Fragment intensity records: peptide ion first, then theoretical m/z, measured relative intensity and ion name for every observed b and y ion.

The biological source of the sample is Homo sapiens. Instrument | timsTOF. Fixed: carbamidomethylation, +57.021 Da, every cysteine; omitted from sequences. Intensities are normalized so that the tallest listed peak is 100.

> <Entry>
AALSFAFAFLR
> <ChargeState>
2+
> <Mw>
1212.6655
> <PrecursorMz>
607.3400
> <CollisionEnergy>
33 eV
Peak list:
"653.377","38" = y5
"724.414","100" = y6
"871.482","73" = y7
"958.515","98" = y8
"1071.599","25" = y9

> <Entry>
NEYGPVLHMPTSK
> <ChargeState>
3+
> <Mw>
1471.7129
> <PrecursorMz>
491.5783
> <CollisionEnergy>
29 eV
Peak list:
"244.093","40" = b2
"350.676","61" = y6^2+
"432.245","100" = y4
"505.279","33" = y9^2+
"533.789","51" = y10^2+
"563.286","19" = y5
"700.345","56" = y6
"813.429","29" = y7
"912.497","26" = y8

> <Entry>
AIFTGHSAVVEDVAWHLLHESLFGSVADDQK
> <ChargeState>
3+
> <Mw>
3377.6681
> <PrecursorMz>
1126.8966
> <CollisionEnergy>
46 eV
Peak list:
"275.171","43" = y2
"390.198","44" = y3
"433.245","47" = b4
"576.262","87" = y5
"627.325","41" = b6
"675.331","68" = y6
"699.357","82" = b14^2+
"714.357","43" = b7
"762.363","49" = y7
"785.394","62" = b8
"819.384","22" = y8
"829.923","100" = y15^2+
"860.926","20" = b16^2+
"884.462","18" = b9
"974.010","59" = b18^2+
"983.531","41" = b10
"1042.539","62" = b19^2+
"1107.061","45" = b20^2+
"1280.653","40" = b23^2+

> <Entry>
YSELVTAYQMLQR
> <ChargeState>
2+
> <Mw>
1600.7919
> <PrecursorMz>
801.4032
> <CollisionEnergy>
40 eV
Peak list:
"380.145","60" = b3
"416.262","63" = y3
"493.229","48" = b4
"675.361","77" = y5
"693.345","64" = b6
"838.424","100" = y6
"909.461","61" = y7
"1010.509","49" = y8
"1055.504","20" = b9
"1109.577","21" = y9

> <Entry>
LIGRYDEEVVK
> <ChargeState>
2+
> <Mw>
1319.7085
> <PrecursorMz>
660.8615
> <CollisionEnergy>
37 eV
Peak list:
"227.175","71" = b2
"474.292","36" = y4
"603.335","73" = y5
"603.361","87" = b5
"847.431","100" = b7
"1094.548","51" = y9
"1174.610","39" = b10
"1207.632","54" = y10

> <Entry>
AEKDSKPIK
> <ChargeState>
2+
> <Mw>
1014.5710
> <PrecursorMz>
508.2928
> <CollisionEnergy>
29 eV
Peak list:
"357.250","34" = y3
"444.209","18" = b4
"485.345","54" = y4
"531.241","60" = b5
"572.377","50" = y5
"659.336","46" = b6
"687.404","100" = y6
"815.499","78" = y7
"869.473","46" = b8

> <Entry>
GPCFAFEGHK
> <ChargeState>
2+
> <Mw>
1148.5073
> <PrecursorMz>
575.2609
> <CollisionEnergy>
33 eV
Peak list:
"315.112","62" = b3
"617.304","48" = y5
"688.341","83" = y6
"835.410","100" = y7
"995.440","59" = y8

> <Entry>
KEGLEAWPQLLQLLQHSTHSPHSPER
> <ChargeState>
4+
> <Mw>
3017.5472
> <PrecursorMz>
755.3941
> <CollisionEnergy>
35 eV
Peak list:
"401.214","16" = y3
"473.728","56" = y8^2+
"520.264","51" = b9^2+
"557.293","48" = b5
"576.806","100" = b10^2+
"625.305","25" = y5
"628.330","68" = b6
"722.358","40" = y6
"756.869","36" = y13^2+
"809.390","48" = y7
"813.411","32" = y14^2+
"814.409","27" = b7
"877.440","34" = y15^2+
"933.982","86" = y16^2+
"990.524","86" = y17^2+
"1039.521","13" = b9
"1103.080","68" = y19^2+
"1152.605","43" = b10